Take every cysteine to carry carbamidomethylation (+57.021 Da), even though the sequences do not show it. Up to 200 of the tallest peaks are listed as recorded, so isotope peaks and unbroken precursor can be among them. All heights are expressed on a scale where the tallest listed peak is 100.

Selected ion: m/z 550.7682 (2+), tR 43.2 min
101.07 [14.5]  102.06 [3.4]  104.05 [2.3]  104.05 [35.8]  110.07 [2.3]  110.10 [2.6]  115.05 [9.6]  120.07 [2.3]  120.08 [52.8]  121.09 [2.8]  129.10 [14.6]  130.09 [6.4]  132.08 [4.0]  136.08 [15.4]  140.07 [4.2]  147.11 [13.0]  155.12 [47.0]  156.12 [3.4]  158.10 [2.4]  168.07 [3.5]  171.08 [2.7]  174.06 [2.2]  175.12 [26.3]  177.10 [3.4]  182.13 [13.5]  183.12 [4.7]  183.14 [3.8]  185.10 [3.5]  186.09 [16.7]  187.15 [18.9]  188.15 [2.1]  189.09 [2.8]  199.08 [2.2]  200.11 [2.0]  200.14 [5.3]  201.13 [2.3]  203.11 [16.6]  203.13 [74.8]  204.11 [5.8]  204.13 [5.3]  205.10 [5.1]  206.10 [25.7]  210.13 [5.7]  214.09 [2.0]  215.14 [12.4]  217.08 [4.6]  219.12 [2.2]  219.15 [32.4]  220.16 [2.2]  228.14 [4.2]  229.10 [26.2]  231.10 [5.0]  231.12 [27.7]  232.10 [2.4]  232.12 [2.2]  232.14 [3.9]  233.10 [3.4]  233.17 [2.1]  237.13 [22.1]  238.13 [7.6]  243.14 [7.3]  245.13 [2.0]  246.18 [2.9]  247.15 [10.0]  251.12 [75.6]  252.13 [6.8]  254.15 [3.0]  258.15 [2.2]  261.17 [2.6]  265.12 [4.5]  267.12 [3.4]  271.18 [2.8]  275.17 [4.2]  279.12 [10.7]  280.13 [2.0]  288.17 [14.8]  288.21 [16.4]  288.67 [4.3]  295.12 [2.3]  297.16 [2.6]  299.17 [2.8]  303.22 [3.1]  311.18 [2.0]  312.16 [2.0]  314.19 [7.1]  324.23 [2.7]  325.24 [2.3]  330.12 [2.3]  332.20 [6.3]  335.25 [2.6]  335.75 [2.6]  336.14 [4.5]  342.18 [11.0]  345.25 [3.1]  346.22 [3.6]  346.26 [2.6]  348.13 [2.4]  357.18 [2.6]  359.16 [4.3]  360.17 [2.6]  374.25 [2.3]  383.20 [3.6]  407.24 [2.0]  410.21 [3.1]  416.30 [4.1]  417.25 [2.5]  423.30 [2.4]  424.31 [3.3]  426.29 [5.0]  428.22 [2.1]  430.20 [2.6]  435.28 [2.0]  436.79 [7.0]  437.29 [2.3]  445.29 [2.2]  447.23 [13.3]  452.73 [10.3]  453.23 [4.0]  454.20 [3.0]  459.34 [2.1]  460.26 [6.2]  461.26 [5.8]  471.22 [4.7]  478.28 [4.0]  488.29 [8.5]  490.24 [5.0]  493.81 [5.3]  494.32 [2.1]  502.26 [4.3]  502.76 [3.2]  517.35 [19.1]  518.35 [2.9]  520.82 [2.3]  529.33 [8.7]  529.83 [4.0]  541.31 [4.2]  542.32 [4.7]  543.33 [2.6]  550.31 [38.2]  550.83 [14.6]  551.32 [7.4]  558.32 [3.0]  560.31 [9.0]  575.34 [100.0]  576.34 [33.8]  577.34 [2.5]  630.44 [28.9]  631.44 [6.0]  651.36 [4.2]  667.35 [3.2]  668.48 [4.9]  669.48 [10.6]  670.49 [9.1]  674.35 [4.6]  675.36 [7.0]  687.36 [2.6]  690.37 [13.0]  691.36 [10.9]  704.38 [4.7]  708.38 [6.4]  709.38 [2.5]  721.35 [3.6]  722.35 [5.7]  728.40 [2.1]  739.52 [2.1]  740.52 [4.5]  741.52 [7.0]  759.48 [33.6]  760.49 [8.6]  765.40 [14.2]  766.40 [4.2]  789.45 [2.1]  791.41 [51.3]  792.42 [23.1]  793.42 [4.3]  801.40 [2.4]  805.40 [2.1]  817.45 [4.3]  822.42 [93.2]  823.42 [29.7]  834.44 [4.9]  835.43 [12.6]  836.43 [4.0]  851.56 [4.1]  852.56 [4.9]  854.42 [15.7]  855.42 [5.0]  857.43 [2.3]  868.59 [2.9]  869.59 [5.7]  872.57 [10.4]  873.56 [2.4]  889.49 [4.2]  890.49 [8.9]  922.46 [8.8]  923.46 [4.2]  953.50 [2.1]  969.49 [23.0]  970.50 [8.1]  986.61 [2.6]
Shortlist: {"MFGGGYAELR": "90%"}
Formula: C49H73N13O14S; Monoisotopic mass: 1099.5121 Da; Matched intensity: 25%; Cleavages seen: 9 of 9; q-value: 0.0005; Residues whose order the peaks leave open: none
Peak annotations: 102.06 [immonium E]; 104.05 [immonium M]; 120.08 [immonium F]; 121.09 [immonium F+i]; 136.08 [immonium Y]; 175.12 [y1]; 251.12 [a2]; 252.13 [a2+i]; 271.18 [y2-NH3]; 279.12 [b2]; 288.21 [y2]; 336.14 [b3]; 417.25 [y3]; 488.29 [y4]; 651.36 [y5]; 690.37 [y6-H2O]; 708.38 [y6]; 709.38 [y6+i]; 765.40 [y7]; 766.40 [y7+i]; 805.40 [y8-NH3]; 822.42 [y8]; 823.42 [y8+i]; 969.49 [y9]; 970.50 [y9+i]
Likely also present: TEQAPLLVVK (2+, m/z 549.34): 147.11 [y1]; 231.10 [b2]; 246.18 [y2]; 345.25 [y3]; 359.16 [b3]; 430.20 [b4]; 668.48 [y6]; 739.52 [y7]

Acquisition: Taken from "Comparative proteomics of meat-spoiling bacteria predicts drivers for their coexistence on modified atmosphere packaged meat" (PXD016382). The sample: material: bacterial cells; medium: meat simulation medium; time: exponential growth phase. The proteins had been digested by trypsin. Acquired on Q Exactive HF-X with HCD.